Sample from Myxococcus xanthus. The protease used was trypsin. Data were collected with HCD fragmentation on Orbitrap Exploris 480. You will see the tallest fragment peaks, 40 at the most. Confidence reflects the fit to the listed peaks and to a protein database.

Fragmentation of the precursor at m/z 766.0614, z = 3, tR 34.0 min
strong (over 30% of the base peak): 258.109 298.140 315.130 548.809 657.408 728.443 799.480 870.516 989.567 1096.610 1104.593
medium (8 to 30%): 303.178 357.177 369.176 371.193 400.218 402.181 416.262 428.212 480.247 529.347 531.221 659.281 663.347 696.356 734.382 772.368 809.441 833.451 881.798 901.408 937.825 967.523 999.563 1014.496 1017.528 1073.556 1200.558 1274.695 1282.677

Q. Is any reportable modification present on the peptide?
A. Yes, the following: carbamidomethylation on C5.

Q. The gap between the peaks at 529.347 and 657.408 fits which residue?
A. The separation is 128.061, consistent with glutamine (Q) at residue mass 128.059.

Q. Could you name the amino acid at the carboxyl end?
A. Arginine (R).

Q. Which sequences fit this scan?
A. DAALC[+57.0215]QLELGEPEAAAQLLQR
Probability: 0.99

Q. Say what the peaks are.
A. y10++ (548.809), y10+ (1096.610), b3+ (258.109), y6+ (728.443), y8+ (870.516), y7+ (799.480), internal-PEA (298.140), y5+ (657.408), b8+ (901.408), y3+ (416.262), y4+ (529.347), y2+ (303.178), y9+ (999.563), b7+ (772.368), b11+ (1200.558), b9+ (1014.496), b4+ (371.193), b5+ (531.221), internal-PEAA (369.176), b6+ (659.281), internal-LC[+57.0215]Q (402.181), y12+ (1282.677)

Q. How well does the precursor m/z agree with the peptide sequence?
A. The calculated m/z is 766.0582, so the error is +4.1 ppm.

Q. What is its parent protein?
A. Tetratricopeptide repeat protein (BHS09_15660, A0AAE6FZV3), residues 78 to 98; number of other genes with the same peptide: 1.

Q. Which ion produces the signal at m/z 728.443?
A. The identity of the m/z 728.443 peak is y6+: the last 6 residues (AQLLQR), charge 1+.

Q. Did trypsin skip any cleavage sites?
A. None present.